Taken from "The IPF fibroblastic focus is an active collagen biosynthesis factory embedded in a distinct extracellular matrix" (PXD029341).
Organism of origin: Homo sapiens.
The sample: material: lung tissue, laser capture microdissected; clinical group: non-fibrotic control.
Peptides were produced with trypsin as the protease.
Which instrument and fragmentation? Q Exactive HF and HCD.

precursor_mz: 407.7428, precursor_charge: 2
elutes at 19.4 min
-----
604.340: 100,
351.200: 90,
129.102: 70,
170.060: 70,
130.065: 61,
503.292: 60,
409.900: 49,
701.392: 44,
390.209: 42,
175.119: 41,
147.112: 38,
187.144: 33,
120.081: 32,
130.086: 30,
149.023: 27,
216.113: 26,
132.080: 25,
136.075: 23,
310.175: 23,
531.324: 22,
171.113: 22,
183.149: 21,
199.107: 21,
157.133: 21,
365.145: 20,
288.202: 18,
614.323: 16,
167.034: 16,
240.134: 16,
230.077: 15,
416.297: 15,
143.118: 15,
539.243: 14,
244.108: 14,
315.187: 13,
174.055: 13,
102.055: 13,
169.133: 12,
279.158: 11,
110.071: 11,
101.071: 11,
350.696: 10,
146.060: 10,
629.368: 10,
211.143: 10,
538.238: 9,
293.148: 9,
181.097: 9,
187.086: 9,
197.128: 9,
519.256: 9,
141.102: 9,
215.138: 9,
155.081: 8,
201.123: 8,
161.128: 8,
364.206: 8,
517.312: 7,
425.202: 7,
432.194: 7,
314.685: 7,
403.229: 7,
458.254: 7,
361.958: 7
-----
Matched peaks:
101.071	imm(Q)
175.119	y1
183.149	a2
211.143	b2
351.200	y6(2+)
390.209	y3
503.292	y4
604.340	y5
701.392	y6
Proposed sequence: LPTISQR
Confidence in the match: confident
Alternative assignments: none in contention
Modified residues: none; Formula: C35H63N11O11; Precursor error: +0.2 ppm; Explained intensity: 29%; Cleavages seen: 5 of 6; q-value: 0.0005; Protein's organism: Homo sapiens